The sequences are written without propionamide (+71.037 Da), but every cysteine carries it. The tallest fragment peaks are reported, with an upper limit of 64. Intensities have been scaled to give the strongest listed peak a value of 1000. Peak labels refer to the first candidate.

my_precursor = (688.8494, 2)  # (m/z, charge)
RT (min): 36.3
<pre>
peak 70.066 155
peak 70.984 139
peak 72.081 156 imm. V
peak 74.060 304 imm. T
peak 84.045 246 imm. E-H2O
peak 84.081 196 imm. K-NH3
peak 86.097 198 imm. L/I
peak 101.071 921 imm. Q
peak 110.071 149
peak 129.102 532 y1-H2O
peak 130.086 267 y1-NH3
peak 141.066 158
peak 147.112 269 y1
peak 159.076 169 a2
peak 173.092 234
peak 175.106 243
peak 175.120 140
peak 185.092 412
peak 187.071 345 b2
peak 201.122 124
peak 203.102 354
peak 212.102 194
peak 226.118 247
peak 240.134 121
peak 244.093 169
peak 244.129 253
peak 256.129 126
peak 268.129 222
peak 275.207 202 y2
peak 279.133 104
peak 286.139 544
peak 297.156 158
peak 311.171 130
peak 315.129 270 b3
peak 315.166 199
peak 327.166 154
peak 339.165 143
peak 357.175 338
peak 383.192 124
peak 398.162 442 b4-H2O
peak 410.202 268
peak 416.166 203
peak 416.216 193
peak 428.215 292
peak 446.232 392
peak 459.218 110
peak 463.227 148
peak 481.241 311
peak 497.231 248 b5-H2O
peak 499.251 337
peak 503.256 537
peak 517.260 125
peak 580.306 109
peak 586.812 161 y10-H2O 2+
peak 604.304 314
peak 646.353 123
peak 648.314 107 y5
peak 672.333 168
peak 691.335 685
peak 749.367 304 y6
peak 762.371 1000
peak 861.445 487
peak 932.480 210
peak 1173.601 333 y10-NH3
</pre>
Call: ADQTVLTEDEKK (firm)
Modified residues: none
Elemental formula: C57H97N15O24
Mass error: +0.8 ppm
Bond coverage: 6 of 11
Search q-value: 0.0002
Stretches of unproven order: A1-D2, T4-L6, E8-E10
Likely interfering peptide: TTTAAAVASTGPSSR, 2+, precursor 689.35. Ions: y1 at 175.120, b2 at 203.102, y4 at 446.232, y5 at 503.256, b6 at 517.260, y6 at 604.304, y7 at 691.335, y8 at 762.371, y9 at 861.445, y10 at 932.480

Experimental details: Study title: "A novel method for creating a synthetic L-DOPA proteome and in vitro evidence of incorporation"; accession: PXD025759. The sample was taken from Homo sapiens. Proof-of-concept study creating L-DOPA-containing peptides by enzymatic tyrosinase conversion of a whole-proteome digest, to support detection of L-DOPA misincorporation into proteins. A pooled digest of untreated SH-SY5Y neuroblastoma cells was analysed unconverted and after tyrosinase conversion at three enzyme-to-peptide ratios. Experimental condition: strain: SH-SY5Y; material: cell lysate tryptic digest (pooled, untreated cells); treatment: none (unconverted control digest); dose: none. The digest was prepared with trypsin. The spectra were recorded on Q Exactive.